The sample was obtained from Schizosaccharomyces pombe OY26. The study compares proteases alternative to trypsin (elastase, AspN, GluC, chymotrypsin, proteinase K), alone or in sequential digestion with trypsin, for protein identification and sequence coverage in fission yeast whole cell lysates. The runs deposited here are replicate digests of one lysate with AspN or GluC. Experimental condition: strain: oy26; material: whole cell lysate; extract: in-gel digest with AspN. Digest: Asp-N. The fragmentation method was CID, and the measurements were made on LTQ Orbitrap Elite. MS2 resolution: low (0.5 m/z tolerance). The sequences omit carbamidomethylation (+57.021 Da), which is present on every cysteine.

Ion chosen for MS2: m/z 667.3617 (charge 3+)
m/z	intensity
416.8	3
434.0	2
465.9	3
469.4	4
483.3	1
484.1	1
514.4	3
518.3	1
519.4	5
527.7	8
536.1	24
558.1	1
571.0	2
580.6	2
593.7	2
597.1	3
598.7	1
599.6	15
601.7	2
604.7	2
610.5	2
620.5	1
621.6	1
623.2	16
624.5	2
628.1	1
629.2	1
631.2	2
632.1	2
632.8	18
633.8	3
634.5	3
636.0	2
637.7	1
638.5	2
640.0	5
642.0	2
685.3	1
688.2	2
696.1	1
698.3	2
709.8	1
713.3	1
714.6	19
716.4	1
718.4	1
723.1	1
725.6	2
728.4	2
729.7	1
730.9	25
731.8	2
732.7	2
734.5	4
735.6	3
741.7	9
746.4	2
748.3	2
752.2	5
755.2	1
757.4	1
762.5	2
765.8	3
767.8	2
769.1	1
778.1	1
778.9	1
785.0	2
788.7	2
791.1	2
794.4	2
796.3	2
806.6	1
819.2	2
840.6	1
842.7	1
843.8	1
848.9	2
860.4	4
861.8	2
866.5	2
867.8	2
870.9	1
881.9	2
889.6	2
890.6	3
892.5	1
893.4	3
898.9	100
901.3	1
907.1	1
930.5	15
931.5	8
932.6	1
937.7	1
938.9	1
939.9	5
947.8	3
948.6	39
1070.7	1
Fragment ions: 514.4 = b9++; 519.4 = y5+; 536.1 = y10++; 571.0 = b10++; 599.6 = b16+++; 623.2 = y17-H2O+++; 632.8 = b17+++; 734.5 = b6+; 741.7 = b13++; 898.9 = b16++; 930.5 = b8+; 931.5 = b8+ isotope
Leading candidate: DTFEKIPVPLNNLEKGVS, 0.99
Mods: none | Molecular formula: C90H146N22O29 | Monoisotopic mass: 1999.0626 Da | Bond coverage: 7 of 17 | From protein: Putative proline--tRNA ligase C19C7.06 (prs1, O60155) | Position in protein: 581-598 | Species: Schizosaccharomyces pombe